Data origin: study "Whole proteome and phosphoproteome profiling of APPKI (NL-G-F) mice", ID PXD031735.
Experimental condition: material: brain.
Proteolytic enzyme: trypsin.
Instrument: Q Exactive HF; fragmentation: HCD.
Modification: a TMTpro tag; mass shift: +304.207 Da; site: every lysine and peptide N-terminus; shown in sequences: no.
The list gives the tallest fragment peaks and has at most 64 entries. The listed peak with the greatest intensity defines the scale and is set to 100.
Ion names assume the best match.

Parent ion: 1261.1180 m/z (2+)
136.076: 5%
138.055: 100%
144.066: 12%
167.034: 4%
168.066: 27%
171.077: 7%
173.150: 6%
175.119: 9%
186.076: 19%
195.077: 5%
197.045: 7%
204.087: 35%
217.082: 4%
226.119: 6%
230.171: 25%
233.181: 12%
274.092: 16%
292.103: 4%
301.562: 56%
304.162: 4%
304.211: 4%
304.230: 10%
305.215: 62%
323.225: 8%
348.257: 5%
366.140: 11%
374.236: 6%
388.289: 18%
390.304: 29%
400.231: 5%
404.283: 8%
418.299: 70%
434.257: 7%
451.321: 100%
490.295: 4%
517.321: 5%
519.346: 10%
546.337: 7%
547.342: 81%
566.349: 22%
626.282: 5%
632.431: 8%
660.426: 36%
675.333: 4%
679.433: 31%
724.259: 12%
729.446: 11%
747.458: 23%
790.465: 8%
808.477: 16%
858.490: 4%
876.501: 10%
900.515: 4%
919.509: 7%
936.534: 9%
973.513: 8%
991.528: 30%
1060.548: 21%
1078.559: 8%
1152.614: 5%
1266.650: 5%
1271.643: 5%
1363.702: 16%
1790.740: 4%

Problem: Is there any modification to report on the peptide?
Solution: Yes, as follows: phosphorylation on S7.

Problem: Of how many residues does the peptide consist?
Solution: 16 amino acid residues.

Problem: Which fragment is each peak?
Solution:
m/z 451.321: y1
m/z 566.349: y2
m/z 679.433: y3
m/z 808.477: y4
m/z 936.534: y5
m/z 1152.614: y7
m/z 1266.650: y8
m/z 1363.702: y9
m/z 418.299: b1
m/z 547.342: b2
m/z 660.426: b3
m/z 747.458: b4
m/z 876.501: b5
m/z 991.528: b6
m/z 790.465: y4-H2O
m/z 919.509: y5-NH3
m/z 729.446: b4-H2O
m/z 858.490: b5-H2O
m/z 973.513: b6-H2O
m/z 1060.548: b7-H3PO4
m/z 1271.643: b9-H3PO4
m/z 390.304: a1
m/z 519.346: a2
m/z 632.431: a3
m/z 217.082: internal SE
m/z 305.215: cleaved tag

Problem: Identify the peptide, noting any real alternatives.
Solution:
1. LELSEDS[+79.9663]PNSEQELDK (confident)

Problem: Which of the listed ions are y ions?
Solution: y1, y2, y3, y4, y5, y7, y8 and y9.

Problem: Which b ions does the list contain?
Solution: b1, b2, b3, b4, b5 and b6.

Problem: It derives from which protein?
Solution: Sickle tail protein (Skt, A2AQ25), residues 1029 to 1044 (shared; other genes: 1).

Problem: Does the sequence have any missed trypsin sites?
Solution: No missed cleavages.